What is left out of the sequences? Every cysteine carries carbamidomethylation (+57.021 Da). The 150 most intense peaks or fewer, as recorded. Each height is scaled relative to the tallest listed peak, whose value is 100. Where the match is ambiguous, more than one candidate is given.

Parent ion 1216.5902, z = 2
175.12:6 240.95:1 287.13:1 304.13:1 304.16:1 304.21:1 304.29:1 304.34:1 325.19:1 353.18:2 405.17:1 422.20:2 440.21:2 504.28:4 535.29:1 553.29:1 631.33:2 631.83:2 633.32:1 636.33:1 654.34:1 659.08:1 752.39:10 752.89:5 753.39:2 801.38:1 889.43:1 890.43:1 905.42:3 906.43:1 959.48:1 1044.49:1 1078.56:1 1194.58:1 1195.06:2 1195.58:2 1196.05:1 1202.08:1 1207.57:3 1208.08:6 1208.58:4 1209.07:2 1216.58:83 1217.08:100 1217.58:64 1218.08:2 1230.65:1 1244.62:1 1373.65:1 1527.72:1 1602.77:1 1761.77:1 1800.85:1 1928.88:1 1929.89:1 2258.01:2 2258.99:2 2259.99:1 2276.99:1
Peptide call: [Gln->pyro-Glu]-QLQSLTCDLESLRGTNESLER
Probability: 99%
Chemical formula: C99H166N30O39S
Monoisotopic mass: 2431.1649 Da
Matched intensity: 93%
Backbone bonds with an ion: 11 of 20
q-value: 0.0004
Taxon: Homo sapiens
Observed mass: 2431.166 Da
Peak identities: 175.12 y1 | 287.13 y2-NH3 | 304.16 y2 | 325.19 a3 | 353.18 b3 | 422.20 b4-H2O | 440.21 b4 | 504.28 y4 | 535.29 b5-H2O | 553.29 b5 | 631.33 y11++ | 631.83 y11++ 13C | 633.32 y5 | 636.33 b6-H2O | 654.34 b6 | 752.39 y13++ | 752.89 y13++ 13C | 753.39 y13++ 13C2 | 801.38 y14-NH3++ | 905.42 y8 | 906.43 y8 13C | 1044.49 y9-NH3 | 1207.57 precursor-H2O++ | 1208.08 precursor-NH3++ | 1208.58 precursor-NH3++ 13C | 1216.58 precursor++ | 1217.08 precursor++ 13C | 1217.58 precursor++ 13C2 | 1218.08 precursor++ 13C3 | 1244.62 y11-NH3 | 1373.65 y12-NH3 | 1527.72 b13 | 1761.77 y15-NH3 | 1928.88 b17 | 1929.89 b17 13C | 2258.01 b20

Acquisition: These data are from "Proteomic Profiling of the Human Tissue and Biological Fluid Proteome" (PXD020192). The biological material was derived from Homo sapiens. Sample conditions: material: medulla oblongata; clinical group: normal. Enzyme used for proteolysis: trypsin. Instrument: Q Exactive HF; fragmentation: HCD.